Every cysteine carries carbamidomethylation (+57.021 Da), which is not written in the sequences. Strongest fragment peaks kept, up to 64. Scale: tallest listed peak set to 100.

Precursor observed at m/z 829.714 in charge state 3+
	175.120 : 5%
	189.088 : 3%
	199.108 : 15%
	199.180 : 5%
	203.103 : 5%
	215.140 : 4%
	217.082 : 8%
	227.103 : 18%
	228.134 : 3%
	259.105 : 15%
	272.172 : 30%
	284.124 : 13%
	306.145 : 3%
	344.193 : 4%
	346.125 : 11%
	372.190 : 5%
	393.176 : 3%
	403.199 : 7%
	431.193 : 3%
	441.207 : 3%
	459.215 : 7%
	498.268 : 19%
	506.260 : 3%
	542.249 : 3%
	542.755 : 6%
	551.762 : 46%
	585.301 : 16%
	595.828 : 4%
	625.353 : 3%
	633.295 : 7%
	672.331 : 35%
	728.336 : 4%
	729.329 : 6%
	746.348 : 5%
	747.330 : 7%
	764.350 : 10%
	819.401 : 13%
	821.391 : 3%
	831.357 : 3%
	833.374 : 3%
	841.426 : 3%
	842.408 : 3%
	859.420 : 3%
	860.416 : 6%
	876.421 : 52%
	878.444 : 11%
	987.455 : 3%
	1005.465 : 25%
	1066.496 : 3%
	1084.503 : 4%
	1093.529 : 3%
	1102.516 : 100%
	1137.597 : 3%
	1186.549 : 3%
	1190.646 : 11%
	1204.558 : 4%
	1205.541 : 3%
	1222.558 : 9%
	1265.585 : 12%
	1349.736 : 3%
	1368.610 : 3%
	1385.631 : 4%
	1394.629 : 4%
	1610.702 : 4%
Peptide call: SGNLSTGFISEEYPEGFSSPEPR, 0.99
Modifications: none; Elemental formula: C109H159N27O40; Explained intensity: 84%; Cleavages seen: 15 of 22; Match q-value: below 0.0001; From protein: propionyl-CoA carboxylase (F7D13_03330, A0ABX6EE67); Measured neutral mass: 2486.120 Da; Order taken from the database: S1-N3, S5-F8, S10-E11, P20-E21
Ions assigned:
- y1, 175.120
- internal ST, 189.088
- internal PE-CO, 199.108
- internal SE, 217.082
- internal PE, 227.103
- internal NL, 228.134
- b3, 259.105
- y2, 272.172
- internal PEG, 284.124
- internal TGF, 306.145
- a4, 344.193
- internal SEE, 346.125
- b4, 372.190
- internal STGF, 393.176
- internal PEGF, 431.193
- b5-H2O, 441.207
- y4, 498.268
- y10-H2O++, 542.755
- y10++, 551.762
- y5, 585.301
- y11++, 633.295
- y6, 672.331
- b8-H2O, 746.348
- b8-NH3, 747.330
- b8, 764.350
- y7, 819.401
- b9-NH3, 860.416
- y8, 876.421
- y9-H2O, 987.455
- y9, 1005.465
- y10-H2O, 1084.503
- b11, 1093.529
- y10, 1102.516
- b12-H2O, 1204.558
- b12-NH3, 1205.541
- b12, 1222.558
- y11, 1265.585
- b13-NH3, 1368.610
- b13, 1385.631
- y12, 1394.629
- y14, 1610.702

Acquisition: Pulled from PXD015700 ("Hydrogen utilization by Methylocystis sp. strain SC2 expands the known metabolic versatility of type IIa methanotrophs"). Sample origin: Methylocystis hydrogenophila. Sample conditions: strain: SC2; material: cells. Proteins were subjected to digestion with trypsin. Measured on Q Exactive.